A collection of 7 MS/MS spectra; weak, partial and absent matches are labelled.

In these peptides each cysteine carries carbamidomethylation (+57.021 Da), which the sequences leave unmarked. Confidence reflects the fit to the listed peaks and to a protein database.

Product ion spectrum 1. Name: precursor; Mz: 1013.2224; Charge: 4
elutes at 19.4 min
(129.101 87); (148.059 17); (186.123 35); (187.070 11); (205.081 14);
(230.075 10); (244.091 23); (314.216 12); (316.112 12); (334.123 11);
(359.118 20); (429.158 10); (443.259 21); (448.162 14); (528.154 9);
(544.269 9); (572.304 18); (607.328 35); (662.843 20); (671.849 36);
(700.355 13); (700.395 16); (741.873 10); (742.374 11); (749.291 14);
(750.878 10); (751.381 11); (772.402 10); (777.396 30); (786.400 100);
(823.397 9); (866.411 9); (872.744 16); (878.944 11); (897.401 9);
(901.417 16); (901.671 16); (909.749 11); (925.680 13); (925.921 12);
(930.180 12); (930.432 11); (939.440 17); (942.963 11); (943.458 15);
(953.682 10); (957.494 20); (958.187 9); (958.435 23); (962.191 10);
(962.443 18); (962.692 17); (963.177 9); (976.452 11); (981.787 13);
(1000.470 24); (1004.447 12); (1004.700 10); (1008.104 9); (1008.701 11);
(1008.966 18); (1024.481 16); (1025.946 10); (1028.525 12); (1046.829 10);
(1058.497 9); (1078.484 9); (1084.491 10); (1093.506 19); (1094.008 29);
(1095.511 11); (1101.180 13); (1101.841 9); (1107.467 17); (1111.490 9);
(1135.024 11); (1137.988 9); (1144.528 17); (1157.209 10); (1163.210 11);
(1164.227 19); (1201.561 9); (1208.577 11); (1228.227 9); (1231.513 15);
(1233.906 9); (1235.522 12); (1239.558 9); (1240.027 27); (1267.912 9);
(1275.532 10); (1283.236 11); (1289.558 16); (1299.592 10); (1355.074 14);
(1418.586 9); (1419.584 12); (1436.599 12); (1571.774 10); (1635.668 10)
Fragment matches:
y_1 +E 148.059
y_2 +G 205.081
y_3 +E 334.123
y_4 +N 448.162
y_7 +SVD 749.291
y_10 +KTE 1107.467
y_11 +Q 1235.522
y_15 1635.668
y_19^2 1025.946
y_23^2 1240.027
y_24^2 +A 1275.532
y_29^3 1008.104
b_2 +GK 186.123
b_3 +K 314.216
b_4 +E 443.259
b_5 +E 572.304
b_6 +K 700.395
b_8 +QE 957.494
b_9 +A 1028.525
b_11^2 +GK 607.328
b_12^2 +E 671.849
b_13^2 +G 700.355
b_14^2 +T 750.878
b_15 +A 1571.774
b_15^2 786.400
b_18^2 +PSE 942.963
b_19^2 +N(+0.98) 1000.470
b_21^2 +GE 1093.506
b_28^3 981.787
b_29^3 +K 1024.481
b_31^3 +TE 1101.180
b_33^3 +SV 1163.210
b_34^3 +D 1201.561
b_35^3 +N 1239.558
y_2-H2O 187.070
y_3-H2O 316.112
y_12-NH3 1289.558
y_13-NH3 1418.586
y_23-NH3^2 1231.513
b_12-H2O^2 662.843
b_14-H2O^2 741.873
b_14-NH3^2 742.374
b_15-H2O^2 777.396
b_21-H2O^2 1084.491
b_22-H2O^2 1135.024
b_25-NH3^2 1299.592
precursor-H2O^4 1008.701
precursor-NH3^4 1008.966
internal-DN 230.075
internal-NE 244.091
internal-DNE 359.118
internal-PSEN(+0.98) 429.158
b_14^2 isotope 751.381
b_18^2 isotope 943.458
b_21^2 isotope 1094.008
y_13-NH3 isotope 1419.584
Possible sequences:
1. GKKEEKQEAGKEGTAPSEN(+0.98)GETKAEEAQKTESVDNEGE, probability 0.99
PTMs: deamidation on N19 | Mass error: +3.4 ppm | Backbone bonds with an ion: 25 of 37 | Organism: Homo sapiens | Residues the ladder does not order: G1-K2, Q7-E8, G10-K11, P16-E18, G20-E21, T22-K23, A24-A27, T30-E31, S32-V33

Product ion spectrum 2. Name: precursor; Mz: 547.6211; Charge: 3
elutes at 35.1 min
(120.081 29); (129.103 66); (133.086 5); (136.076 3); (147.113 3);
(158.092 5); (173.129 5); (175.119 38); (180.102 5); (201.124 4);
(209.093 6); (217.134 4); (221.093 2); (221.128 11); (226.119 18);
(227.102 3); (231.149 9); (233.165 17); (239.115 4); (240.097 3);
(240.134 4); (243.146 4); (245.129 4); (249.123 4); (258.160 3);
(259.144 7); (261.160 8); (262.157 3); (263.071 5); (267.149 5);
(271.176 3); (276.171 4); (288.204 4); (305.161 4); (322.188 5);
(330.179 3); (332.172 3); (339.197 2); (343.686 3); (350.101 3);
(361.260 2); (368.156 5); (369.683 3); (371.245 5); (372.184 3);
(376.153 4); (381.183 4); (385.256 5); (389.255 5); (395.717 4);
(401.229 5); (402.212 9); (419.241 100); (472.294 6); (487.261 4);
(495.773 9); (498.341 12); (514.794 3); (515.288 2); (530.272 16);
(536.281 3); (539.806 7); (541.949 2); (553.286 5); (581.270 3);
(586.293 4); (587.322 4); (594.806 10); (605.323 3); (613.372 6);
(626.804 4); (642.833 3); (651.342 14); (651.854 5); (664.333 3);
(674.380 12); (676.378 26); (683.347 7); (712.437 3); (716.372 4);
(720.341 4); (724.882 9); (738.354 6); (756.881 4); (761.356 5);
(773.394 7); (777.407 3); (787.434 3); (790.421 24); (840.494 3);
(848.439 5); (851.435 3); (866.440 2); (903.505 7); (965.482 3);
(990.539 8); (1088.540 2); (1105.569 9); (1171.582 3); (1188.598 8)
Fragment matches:
y_1 +R 175.119
y_2 +F 322.188
y_3 +P 419.241
y_5 +KE 676.378
y_6 +N 790.421
y_6^2 395.717
y_7 +L 903.505
y_8 +S 990.539
y_8^2 495.773
y_9 +D 1105.569
y_9^2 553.286
y_10^2 +M(+15.99) 626.804
y_11^2 +I 683.347
y_12^2 +F 756.881
b_2 +KF 276.171
b_3 +I 389.255
b_6 +M(+15.99)DS 738.354
b_6^2 369.683
b_7 +L 851.435
b_8 +N 965.482
y_1-NH3 158.092
y_2-NH3 305.161
y_3-H2O 401.229
y_3-NH3 402.212
y_4-H2O 530.272
y_5-NH3^2 330.179
y_6-NH3 773.394
y_8-NH3^2 487.261
y_9-NH3 1088.540
y_10-CH4SO 1188.598
y_10-CH4SO^2 594.806
y_12-CH4SO^2 724.882
b_2-H2O 258.160
b_2-NH3 259.144
b_3-H2O 371.245
b_4-CH4SO 472.294
b_5-CH4SO 587.322
b_6-H2O 720.341
b_7-CH4SO 787.434
a_3 361.260
precursor-NH3^3 541.949
internal-SL-CO 173.129
internal-SL 201.124
internal-EP-H2O 209.093
internal-PF-CO 217.134
internal-EP 227.102
internal-FI-CO 233.165
internal-NK 243.146
internal-PF 245.129
internal-FI 261.160
internal-M(+15.99)D 263.071
internal-M(+15.99)DS 350.101
internal-IM(+15.99)D 376.153
imm. F 120.081
Possible sequences:
1. KFIM(+15.99)DSLNKEPFR, probability 0.99
PTMs: oxidation on M4 | Mass error: +1.4 ppm | Backbone bonds with an ion: 11 of 12 | Organism: Homo sapiens | Residues the ladder does not order: K9-E10

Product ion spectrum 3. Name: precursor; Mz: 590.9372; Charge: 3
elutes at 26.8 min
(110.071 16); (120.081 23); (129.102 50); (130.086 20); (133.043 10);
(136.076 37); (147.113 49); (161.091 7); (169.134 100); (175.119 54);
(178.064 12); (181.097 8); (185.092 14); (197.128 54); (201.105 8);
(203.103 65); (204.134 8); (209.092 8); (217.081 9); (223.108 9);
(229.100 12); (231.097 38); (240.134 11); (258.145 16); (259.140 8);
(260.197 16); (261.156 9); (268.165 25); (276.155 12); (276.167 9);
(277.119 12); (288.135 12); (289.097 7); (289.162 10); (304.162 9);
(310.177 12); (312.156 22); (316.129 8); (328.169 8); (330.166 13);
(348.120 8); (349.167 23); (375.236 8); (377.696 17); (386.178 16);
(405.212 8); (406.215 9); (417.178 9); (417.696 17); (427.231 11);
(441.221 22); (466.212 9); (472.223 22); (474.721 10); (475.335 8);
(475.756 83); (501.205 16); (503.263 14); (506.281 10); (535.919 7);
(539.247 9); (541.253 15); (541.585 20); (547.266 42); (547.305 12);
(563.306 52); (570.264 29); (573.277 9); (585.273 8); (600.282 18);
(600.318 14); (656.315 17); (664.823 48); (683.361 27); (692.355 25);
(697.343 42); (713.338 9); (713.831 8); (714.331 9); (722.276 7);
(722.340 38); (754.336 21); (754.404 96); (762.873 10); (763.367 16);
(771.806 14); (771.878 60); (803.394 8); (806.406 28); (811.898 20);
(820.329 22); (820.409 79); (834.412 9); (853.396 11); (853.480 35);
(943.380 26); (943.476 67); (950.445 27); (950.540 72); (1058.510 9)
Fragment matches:
y_1 +R 175.119
y_2 +T 276.167
y_3 +V 375.236
y_4 +M 506.281
y_5 +G 563.306
y_8^2 +HNE 472.223
b_2 +MP 229.100
b_3 +V 328.169
b_6 +DNR 713.338
y_2-NH3 259.140
a_2 201.105
precursor-NH3^3 585.273
imm. H 110.071
Possible sequences:
1. MPVDNRN(+0.98)HNEGMVTR, probability 0.60
2. MPVDN(+0.98)RNHNEGMVTR, probability 0.20
3. MPVDNRNHN(+0.98)EGMVTR, probability 0.10
Organism: Homo sapiens

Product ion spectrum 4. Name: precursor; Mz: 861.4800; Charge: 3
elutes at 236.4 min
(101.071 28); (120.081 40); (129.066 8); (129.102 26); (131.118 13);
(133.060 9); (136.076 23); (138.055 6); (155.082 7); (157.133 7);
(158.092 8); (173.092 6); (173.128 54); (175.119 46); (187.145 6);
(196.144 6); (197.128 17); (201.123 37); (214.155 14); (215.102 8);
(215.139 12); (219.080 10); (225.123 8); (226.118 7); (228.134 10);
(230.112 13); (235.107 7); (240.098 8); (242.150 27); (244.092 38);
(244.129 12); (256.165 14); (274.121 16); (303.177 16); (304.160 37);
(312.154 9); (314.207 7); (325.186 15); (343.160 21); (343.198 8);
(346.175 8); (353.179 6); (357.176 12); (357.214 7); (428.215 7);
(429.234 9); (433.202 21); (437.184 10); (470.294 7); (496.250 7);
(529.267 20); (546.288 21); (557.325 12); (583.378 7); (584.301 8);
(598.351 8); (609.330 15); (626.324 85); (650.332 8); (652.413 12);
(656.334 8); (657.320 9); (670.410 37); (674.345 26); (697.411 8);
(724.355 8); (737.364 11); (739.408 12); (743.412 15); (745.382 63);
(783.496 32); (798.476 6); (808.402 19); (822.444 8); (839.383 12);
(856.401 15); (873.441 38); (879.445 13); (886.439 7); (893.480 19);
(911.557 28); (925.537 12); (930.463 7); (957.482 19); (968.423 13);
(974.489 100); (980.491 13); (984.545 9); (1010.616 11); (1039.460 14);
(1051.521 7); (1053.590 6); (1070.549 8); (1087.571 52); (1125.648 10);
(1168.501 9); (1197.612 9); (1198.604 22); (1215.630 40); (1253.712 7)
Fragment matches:
y_1 +R 175.119
y_2 +E 304.160
y_3 +E 433.202
y_4 +L 546.288
y_5 +Q 674.345
y_6 +A 745.382
y_7 +Q 873.441
y_8 +T 974.489
y_9 +L 1087.571
y_10 +Q 1215.630
b_2 +SL 201.123
b_3 +L 314.207
b_4 +D 429.234
b_5 +K 557.325
b_6 +I 670.410
b_7 +I 783.496
b_9 +GA 911.557
b_10 +V 1010.616
b_11 +D 1125.648
b_12 +Q 1253.712
y_1-NH3 158.092
y_5-H2O 656.334
y_5-NH3 657.320
y_7-H2O^2 428.215
y_9-NH3 1070.549
y_10-H2O 1197.612
y_10-NH3 1198.604
b_14-NH3^2 739.408
a_2 173.128
internal-GA 129.066
internal-LT-CO 187.145
internal-LT-H2O 197.128
internal-QI-CO 214.155
internal-VD 215.102
internal-LT 215.139
internal-GAV 228.134
internal-TQ 230.112
internal-QI 242.150
internal-DQ 244.092
internal-DK 244.129
internal-QLT-H2O 325.186
internal-VDQ 343.160
internal-QLT 343.198
internal-DQI 357.176
internal-LDK 357.214
internal-LLDK 470.294
imm. Q 101.071
Possible sequences:
1. SLLDKIIGAVDQIQLTQAQLEER as its M+1 isotope, probability 0.90
PTMs: none | Backbone bonds with an ion: 20 of 22 | Organism: Homo sapiens | Residues the ladder does not order: S1-L2, G8-A9

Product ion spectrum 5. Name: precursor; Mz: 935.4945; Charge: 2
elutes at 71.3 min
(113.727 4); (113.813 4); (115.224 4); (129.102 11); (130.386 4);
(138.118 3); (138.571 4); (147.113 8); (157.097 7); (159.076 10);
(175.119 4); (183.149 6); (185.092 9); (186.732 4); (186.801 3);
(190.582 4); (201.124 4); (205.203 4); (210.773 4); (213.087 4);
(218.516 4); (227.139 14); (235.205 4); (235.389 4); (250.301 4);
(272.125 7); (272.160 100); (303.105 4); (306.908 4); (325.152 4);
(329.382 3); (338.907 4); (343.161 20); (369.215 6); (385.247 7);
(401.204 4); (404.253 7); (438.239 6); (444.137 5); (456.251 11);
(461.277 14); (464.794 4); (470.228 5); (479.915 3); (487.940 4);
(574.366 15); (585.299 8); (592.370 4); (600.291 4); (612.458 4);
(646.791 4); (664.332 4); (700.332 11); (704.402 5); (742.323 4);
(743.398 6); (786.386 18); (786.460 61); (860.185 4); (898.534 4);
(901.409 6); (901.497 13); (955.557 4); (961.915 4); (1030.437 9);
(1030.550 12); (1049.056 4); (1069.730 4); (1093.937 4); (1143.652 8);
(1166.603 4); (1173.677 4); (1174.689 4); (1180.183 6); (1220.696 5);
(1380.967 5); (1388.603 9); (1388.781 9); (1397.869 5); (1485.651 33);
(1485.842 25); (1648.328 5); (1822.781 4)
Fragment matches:
y_1 +K 147.113
y_4 +SLG 404.253
y_5 +G 461.277
y_6 +L 574.366
b_2 +SA 159.076
b_3 +I 272.160
b_4 +L 385.247
y_1-H2O 129.102
internal-PSS 272.125
internal-PSSA 343.161
internal-SAIE 401.204
internal-PSSAI 456.251
internal-PDLGS 470.228
Possible sequences:
1. SAILPSSAIEDPDLGSLGK, probability 0.90
PTMs: none | Mass error: +0.7 ppm | Backbone bonds with an ion: 7 of 18 | Organism: Homo sapiens | Residues the ladder does not order: S1-A2, P5-D13, S16-G18

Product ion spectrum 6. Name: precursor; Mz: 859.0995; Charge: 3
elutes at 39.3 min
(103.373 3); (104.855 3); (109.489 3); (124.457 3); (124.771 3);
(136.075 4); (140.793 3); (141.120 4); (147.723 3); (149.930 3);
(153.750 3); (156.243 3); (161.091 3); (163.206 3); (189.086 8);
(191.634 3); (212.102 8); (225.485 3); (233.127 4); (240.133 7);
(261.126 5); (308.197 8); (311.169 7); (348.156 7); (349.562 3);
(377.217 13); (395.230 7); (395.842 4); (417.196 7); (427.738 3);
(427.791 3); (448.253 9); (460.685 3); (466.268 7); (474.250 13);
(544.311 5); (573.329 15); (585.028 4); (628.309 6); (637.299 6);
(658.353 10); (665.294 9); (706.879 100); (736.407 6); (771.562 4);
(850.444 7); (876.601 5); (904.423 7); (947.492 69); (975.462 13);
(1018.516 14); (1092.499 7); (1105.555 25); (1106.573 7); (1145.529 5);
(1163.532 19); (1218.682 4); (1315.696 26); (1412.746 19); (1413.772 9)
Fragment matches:
y_5 573.329
y_6 +Y 736.407
y_7 +N 850.444
y_8 +P 947.492
y_8^2 474.250
y_9 +A 1018.516
y_10 +S 1105.555
y_12 +PL 1315.696
y_12^2 658.353
y_13 +P 1412.746
y_13^2 706.879
b_2 +ST 189.086
b_11 1092.499
b_12 +A 1163.532
b_12-H2O 1145.529
a_2 161.091
internal-PN 212.102
internal-PAA 240.133
internal-PPL 308.197
internal-PAAA 311.169
internal-PYS 348.156
internal-PPLS 395.230
internal-PPLSA 466.268
internal-PYSGPY 665.294
imm. Y 136.075
Possible sequences:
1. STPYSGPYPAAAPPLSAPNYPTISR, probability 0.90
PTMs: none | Mass error: +0.5 ppm | Backbone bonds with an ion: 10 of 24 | Organism: Homo sapiens | Residues the ladder does not order: S1-T2, P3-A11, P14-L15, P21-R25

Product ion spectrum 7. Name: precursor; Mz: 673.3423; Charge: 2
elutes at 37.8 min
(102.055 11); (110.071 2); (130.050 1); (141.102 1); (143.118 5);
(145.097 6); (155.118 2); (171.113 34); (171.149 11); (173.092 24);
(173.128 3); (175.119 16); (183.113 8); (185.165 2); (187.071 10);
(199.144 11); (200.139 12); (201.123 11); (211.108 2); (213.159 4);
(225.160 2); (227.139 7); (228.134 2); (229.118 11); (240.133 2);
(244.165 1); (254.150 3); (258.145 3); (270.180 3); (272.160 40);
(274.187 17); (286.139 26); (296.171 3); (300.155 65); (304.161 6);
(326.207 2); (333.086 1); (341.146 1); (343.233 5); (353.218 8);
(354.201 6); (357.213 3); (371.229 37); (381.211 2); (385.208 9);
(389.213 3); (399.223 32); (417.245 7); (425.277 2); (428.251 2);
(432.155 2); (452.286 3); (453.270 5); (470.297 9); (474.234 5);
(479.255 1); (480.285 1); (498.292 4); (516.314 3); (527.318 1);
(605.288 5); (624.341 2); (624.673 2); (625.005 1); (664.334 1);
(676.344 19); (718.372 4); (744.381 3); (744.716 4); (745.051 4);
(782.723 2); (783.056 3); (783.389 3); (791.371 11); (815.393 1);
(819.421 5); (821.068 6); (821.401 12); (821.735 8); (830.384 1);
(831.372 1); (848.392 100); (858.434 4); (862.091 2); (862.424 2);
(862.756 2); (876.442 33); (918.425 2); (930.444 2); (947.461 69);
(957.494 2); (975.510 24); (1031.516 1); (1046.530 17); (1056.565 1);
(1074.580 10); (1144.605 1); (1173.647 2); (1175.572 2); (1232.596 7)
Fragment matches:
y_1 +R 175.119
y_2 +E 304.161
y_3 +L 417.245
y_4 +V 516.314
y_5 +C 676.344
y_6 +D 791.371
y_7 +G 848.392
y_8 +V 947.461
y_8^2 474.234
y_9 +V 1046.530
y_10 +E 1175.572
y_11 +G 1232.596
b_2 +LG 171.113
b_3 +E 300.155
b_4 +V 399.223
b_5 +V 498.292
y_7-NH3 831.372
b_4-H2O 381.211
b_5-H2O 480.285
a_2 143.118
a_3 272.160
a_4 371.229
a_5 470.297
precursor-H2O^2 664.334
internal-VV-CO 171.149
internal-VL-CO 185.165
internal-GE 187.071
internal-VV 199.144
internal-EV-CO 201.123
internal-EV-H2O 211.108
internal-VL 213.159
internal-EV 229.118
internal-GEV 286.139
internal-GDC 333.086
internal-GEVV 385.208
internal-VGDC 432.155
imm. E 102.055
Possible sequences:
1. LGEVVGDCVLER, probability 0.99
PTMs: only the fixed ones | Mass error: -0.5 ppm | Backbone bonds with an ion: 11 of 11 | Organism: Homo sapiens | Residues the ladder does not order: none

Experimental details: The specimen is from Homo sapiens. Dissociation method: HCD.